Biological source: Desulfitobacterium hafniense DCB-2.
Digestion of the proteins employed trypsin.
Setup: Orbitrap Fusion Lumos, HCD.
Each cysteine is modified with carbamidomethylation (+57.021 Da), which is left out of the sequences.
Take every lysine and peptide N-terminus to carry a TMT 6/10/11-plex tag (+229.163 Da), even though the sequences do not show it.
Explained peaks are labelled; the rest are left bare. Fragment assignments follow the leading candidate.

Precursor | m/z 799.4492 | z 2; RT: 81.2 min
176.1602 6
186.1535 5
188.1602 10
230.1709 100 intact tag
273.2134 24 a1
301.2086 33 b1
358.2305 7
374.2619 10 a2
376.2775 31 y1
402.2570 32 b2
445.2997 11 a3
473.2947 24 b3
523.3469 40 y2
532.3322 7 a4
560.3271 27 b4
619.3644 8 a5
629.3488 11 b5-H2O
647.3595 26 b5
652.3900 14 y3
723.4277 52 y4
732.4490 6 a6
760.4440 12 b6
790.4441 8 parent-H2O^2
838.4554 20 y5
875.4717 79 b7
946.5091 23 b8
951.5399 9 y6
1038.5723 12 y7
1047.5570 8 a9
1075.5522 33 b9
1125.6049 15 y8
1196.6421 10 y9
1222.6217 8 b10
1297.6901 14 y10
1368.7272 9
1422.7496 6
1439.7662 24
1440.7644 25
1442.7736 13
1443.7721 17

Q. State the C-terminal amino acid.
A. Lysine (K).

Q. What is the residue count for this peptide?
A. 11 residues in total.

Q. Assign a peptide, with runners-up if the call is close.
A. ATASSLDAEFK, probability 99%

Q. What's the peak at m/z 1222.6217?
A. What appears at m/z 1222.6217 is b10, namely the first 10 residues (ATASSLDAEF), charge 1+.

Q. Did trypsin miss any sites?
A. Zero missed sites.

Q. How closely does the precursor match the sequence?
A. +4.6 ppm, based on a calculated m/z of 799.4455.

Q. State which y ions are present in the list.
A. y1, y2, y3, y4, y5, y6, y7, y8, y9 and y10.